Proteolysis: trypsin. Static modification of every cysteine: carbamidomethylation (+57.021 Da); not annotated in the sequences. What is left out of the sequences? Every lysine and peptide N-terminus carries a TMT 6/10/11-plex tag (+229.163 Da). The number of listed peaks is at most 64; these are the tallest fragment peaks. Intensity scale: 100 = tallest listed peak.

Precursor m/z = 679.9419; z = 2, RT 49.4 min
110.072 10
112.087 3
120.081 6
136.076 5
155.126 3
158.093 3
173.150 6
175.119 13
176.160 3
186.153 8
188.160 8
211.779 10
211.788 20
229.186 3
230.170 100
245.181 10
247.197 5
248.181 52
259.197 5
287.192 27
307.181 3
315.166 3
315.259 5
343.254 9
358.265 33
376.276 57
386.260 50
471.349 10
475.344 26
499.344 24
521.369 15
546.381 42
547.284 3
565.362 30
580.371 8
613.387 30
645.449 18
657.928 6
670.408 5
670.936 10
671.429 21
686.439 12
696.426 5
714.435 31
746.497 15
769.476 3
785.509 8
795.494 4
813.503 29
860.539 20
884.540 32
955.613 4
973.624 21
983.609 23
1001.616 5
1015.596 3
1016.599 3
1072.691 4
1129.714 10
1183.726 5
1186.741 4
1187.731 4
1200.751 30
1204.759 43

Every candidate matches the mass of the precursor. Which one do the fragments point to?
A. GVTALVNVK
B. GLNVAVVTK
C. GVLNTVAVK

Answer: C
Series b and y, matched ions: 9 for A, 6 for B and 16 for C.

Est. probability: 99%
Fragment assignments: 230.170: whole tag, 259.197: a1, 287.192: b1, 315.166: internal NTV, 358.265: a2, 376.276: y1, 386.260: b2, 471.349: a3, 475.344: y2, 499.344: b3, 546.381: y3, 613.387: b4, 645.449: y4, 670.936: prec-H2O++, 671.429: prec-NH3++, 686.439: a5, 696.426: b5-H2O, 714.435: b5, 746.497: y5, 785.509: a6, 795.494: b6-H2O, 813.503: b6, 860.539: y6, 884.540: b7, 955.613: y7-H2O, 973.624: y7, 983.609: b8, 1072.691: y8